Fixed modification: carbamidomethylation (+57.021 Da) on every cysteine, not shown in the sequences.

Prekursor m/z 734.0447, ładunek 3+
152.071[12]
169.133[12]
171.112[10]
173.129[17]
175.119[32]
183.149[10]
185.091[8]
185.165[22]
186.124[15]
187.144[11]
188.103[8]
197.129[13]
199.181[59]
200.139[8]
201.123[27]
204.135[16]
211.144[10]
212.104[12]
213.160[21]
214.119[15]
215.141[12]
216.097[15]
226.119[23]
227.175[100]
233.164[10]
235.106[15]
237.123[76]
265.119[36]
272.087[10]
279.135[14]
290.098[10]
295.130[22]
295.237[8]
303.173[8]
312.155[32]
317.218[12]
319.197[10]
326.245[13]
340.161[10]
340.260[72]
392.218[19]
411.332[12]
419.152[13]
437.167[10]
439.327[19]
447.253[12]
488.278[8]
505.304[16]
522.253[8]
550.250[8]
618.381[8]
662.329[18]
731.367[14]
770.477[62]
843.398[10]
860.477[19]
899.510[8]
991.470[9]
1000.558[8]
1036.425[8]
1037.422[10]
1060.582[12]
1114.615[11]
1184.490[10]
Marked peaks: 319.197 = y3 +TAK, 447.253 = y4 +Q, 770.477 = y7 +PLI, 899.510 = y8 +E, 1000.558 = y9 +T, 1114.615 = y10 +N, 201.123 = b2 +IS, 550.250 = b5 +DSF, 200.139 = y2-H2O, 843.398 = b8-H2O, 173.129 = a2, 522.253 = a5
Shortlist:
#1 ISDSFPVDPQNTEPLIQTAK, 90%
Elemental formula: C97H154N24O34 | Matched intensity: 16% | Protein: T-complex protein 1 subunit epsilon (CCT5, A0A674HGJ6) | Species: Taeniopygia guttata | Neutral mass: 2199.112 Da | Order not shown by the fragments: I1-S2, D3-F5, P6-Q10, P14-I16, T18-K20

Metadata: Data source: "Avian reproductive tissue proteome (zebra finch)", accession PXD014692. The sample derives from Taeniopygia guttata. Sample conditions: run type: fraction series; extract: RIPA buffer protein extract, SDS-PAGE in-gel tryptic digest. Protease: trypsin. Precursors were fragmented using HCD; instrument: Q Exactive.